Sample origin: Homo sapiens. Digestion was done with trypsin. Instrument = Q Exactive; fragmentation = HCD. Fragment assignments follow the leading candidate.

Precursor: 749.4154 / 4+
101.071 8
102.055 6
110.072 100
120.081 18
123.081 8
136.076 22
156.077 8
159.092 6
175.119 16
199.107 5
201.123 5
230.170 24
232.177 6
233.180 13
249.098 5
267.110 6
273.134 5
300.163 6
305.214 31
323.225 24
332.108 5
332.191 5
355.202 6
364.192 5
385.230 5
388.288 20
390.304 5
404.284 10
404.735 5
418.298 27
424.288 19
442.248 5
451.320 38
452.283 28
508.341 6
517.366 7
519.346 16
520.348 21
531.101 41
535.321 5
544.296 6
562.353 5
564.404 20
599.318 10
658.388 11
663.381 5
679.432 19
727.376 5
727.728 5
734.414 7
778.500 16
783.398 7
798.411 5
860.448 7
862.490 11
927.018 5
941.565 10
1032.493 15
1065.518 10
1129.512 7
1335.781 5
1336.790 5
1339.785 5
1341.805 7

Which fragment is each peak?
110.07 [H immonium], 451.32 [y1], 305.21 [intact tag], 452.28 [b1], 136.08 [Y immonium], 564.40 [y2], 424.29 [a1], 679.43 [y3], 120.08 [F immonium], 778.50 [y4], 599.32 [b2], 1065.52 [b7-CH4SO], 941.57 [y5], 101.07 [Q immonium], 734.41 [b4-CH4SO], 1129.51 [b7], 102.06 [E immonium], 798.41 [b4], 535.32 [b2-CH4SO], 663.38 [b3-CH4SO], 727.38 [b3], 332.11 [internal SED]

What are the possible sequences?
[TMTpro]-FM[Oxidation]QASEDLLK[TMTpro]EHYVDLK[TMTpro]
ID confidence: 99%

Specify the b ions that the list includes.
b1, b2, b3, b4 and b7.

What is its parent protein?
Nucleoside diphosphate kinase A (NME1, P15531), residues 40 to 56; number of other genes with the same peptide: 1.

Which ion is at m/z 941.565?
m/z 941.565 is due to y5, that is, the last 5 residues (YVDLK), charge 1+.

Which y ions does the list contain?
y1, y2, y3, y4 and y5.